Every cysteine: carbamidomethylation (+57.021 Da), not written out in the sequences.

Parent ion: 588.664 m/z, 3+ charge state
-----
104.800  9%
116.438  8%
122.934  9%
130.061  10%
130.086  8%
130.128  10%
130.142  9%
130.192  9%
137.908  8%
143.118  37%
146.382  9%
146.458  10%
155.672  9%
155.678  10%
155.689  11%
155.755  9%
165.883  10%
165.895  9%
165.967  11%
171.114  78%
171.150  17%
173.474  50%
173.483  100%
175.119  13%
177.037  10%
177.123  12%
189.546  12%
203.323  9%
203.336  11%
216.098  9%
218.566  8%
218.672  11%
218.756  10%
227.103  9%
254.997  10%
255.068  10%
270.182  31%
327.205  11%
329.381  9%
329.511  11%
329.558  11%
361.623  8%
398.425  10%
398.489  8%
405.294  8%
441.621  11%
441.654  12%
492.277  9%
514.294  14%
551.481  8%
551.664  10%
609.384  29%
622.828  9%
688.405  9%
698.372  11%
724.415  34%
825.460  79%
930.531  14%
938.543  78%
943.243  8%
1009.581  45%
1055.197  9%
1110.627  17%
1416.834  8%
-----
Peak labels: a2 = 143.12, b2 = 171.11, y1 = 175.12, int. NT = 216.10, b3 = 270.18, int. AVVG = 327.21, y5 = 609.38, y14^2 = 698.37, y6 = 724.42, y7 = 825.46, y8 = 938.54, y9 = 1009.58, y10 = 1110.63
Best hit: VAVVGGGNTALTDALHLR - very high, 99%
Modified residues: none | Molecular formula: C76H130N24O24 | Explained intensity: 43% | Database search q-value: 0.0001 | Organism: Nitratidesulfovibrio vulgaris

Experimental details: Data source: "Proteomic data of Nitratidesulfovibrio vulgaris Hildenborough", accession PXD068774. The biological material was derived from Nitratidesulfovibrio vulgaris str. Hildenborough. The sample: strain: Hildenborough DSM 644; material: whole cell pellet; treatment: no sulfamethoxazole; dose: 0 µM; medium: hydrogen, acetate, sulfate; time: day 31, late stationary phase; extract: tryptic digest of crude extract. Cleaved with trypsin. MS instrument: Orbitrap Fusion | fragmentation: HCD.